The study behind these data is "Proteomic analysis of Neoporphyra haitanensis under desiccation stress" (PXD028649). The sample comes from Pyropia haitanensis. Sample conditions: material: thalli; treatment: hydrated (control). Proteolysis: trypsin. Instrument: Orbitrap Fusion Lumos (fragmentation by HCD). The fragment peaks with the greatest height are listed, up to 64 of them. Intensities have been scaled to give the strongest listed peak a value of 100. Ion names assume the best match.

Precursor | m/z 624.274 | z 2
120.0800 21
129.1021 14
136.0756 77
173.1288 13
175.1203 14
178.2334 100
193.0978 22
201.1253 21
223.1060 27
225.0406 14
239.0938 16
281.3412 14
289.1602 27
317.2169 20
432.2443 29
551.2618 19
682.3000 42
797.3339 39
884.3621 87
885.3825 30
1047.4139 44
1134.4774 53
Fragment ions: 175.12 (y1 +R), 289.16 (y3 +GG), 551.26 (y5 +FD), 682.30 (y6 +M), 797.33 (y7 +D), 884.36 (y8 +S), 1047.41 (y9 +Y), 1134.48 (y10 +S), 201.13 (b2 +LS), 173.13 (a2), 120.08 (immonium F), 136.08 (immonium Y)
Possible peptides:
#1 LSYSDMFDGGR, probability 0.99
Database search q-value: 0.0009 | Source protein: Uncharacterized protein (I4F81_010823, A0ACC3CDT1) | Observed mass: 1246.533 Da | Order not shown by the fragments: F7-D8